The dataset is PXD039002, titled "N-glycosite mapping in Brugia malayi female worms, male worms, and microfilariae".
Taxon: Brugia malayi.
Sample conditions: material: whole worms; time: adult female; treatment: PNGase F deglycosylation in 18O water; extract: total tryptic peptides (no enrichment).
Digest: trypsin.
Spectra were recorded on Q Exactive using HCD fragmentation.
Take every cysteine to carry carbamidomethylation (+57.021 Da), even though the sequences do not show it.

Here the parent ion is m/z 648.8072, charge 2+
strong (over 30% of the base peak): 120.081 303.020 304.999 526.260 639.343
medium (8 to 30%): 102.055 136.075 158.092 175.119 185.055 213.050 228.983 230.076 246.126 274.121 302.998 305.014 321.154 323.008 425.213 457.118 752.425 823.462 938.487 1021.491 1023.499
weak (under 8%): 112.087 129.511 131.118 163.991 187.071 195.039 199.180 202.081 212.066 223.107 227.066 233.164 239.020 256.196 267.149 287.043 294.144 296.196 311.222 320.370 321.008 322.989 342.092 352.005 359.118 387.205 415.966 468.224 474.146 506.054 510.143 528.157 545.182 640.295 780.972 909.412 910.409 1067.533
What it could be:
#1 DNEDAIITSYR - 99%
Molecular formula: C54H85N15O22; Error: +0.4 ppm; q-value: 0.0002; From protein: Pyruvate dehydrogenase E1 component subunit alpha (bma-pdha-1.2, A0A0I9N8T4); Protein's organism: Brugia malayi; Precursor neutral mass: 1295.600 Da
Peaks accounted for:
- 175.119: y1+
- 425.213: y3+
- 526.260: y4+
- 639.343: y5+
- 752.425: y6+
- 823.462: y7+
- 938.487: y8+
- 1067.533: y9+
- 230.076: b2+
- 359.118: b3+
- 474.146: b4+
- 545.182: b5+
- 158.092: y1-NH3+
- 321.154: y2-NH3+
- 212.066: b2-H2O+
- 213.050: b2-NH3+
- 342.092: b3-NH3+
- 457.118: b4-NH3+
- 528.157: b5-NH3+
- 202.081: a2+
- 640.295: precursor-NH3++
- 187.071: internal-DA
- 102.055: imm. E
- 112.087: imm. R-NH3
- 136.075: imm. Y